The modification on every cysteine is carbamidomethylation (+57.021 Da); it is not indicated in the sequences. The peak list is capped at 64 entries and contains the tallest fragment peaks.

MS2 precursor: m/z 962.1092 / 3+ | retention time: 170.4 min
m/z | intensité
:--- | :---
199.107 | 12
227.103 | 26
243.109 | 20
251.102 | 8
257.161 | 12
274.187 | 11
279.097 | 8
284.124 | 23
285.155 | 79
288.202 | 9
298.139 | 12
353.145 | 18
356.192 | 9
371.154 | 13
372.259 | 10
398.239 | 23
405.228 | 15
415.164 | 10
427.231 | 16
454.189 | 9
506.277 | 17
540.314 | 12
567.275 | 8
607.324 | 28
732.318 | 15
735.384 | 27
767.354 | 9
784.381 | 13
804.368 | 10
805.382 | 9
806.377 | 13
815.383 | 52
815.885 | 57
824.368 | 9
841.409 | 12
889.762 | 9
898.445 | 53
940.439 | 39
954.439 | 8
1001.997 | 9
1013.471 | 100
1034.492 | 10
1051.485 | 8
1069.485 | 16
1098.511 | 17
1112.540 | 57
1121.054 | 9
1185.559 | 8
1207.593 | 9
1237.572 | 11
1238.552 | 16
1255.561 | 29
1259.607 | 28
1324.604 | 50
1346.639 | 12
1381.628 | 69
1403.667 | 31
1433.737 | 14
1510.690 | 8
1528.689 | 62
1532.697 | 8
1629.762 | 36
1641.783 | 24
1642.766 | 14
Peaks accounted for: 199.107 [int(EP-CO)], 227.103 [int(EP)], 243.109 [int(NQ)], 251.102 [int(DY-CO)], 257.161 [y2-NH3], 274.187 [y2], 279.097 [int(DY)], 284.124 [int(EGP)], 356.192 [int(INQ)], 371.154 [int(PEGS)], 405.228 [y3], 415.164 [int(EGPM)], 427.231 [b4], 506.277 [y4], 540.314 [b5], 607.324 [y5], 735.384 [y6], 767.354 [b7-NH3], 784.381 [b7], 806.377 [y14-H2O++], 815.383 [y14++], 815.885 [y14++ isotope], 841.409 [b8], 898.445 [y7], 1013.471 [y8], 1051.485 [b10-H2O], 1112.540 [y9], 1255.561 [b12], 1259.607 [y10], 1346.639 [y11], 1403.667 [y12], 1532.697 [y13], 1629.762 [y14]
Top candidate: AINQLDEGPMGEPEGSFVDYQTTMVR (99%)
Chemical formula: C123H190N32O44S2
Precursor error: +0.1 ppm
Residues the ladder does not order: A1-Q4, D6-E7, P9-E12, V25-R26

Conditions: The sample was taken from Homo sapiens. Experimental condition: material: peripheral blood mononuclear cell nuclear extract; treatment: none (nuclear proteome); extract: nuclear extract, FASP digest; method: label-free, SAX fractionation; fraction: SAX pH 3. Precursor fragmentation: HCD.